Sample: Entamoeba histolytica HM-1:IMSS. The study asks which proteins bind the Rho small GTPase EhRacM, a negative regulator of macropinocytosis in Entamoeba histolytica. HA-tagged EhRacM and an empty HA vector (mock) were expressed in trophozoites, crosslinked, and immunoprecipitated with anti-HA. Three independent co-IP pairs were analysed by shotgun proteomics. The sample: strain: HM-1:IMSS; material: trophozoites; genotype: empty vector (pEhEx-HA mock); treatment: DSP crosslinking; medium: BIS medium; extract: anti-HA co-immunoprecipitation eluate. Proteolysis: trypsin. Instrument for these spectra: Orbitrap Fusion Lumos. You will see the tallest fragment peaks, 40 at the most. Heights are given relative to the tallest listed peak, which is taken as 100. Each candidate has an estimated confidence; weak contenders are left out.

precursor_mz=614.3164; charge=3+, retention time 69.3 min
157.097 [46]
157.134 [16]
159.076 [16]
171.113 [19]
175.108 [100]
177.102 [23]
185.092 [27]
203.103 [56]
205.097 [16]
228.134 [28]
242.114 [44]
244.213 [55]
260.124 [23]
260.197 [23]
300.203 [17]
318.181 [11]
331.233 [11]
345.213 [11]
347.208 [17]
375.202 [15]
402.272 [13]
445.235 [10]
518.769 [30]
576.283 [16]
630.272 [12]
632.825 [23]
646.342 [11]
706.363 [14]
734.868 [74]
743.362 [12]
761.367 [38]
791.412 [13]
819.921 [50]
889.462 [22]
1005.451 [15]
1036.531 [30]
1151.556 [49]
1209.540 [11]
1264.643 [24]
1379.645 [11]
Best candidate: TTGIGFIDFKDDEAAIK, probability 0.99
Chemical formula: C83H129N19O28; Calculated mass: 1839.9254 Da; Explained intensity: 80%; Observed mass: 1839.927 Da; Residues the ladder does not order: D12-E13, I16-K17
Annotation: TG internal (159.076), GI internal (171.113), a2 (175.108), GF-CO internal (177.102), b2-H2O (185.092), b2 (203.103), GF internal (205.097), GIG internal (228.134), b3-H2O (242.114), b3 (260.124), y2 (260.197), IGF internal (318.181), y3 (331.233), GIGF internal (375.202), y4 (402.272), y8^2 (445.235), y9^2 (518.769), y10^2 (576.283), y11^2 (632.825), y6 (646.342), y12^2 (706.363), y13^2 (734.868), y7-H2O (743.362), y7 (761.367), y14^2 (791.412), y15^2 (819.921), y8 (889.462), y9 (1036.531), y10 (1151.556), y11 (1264.643)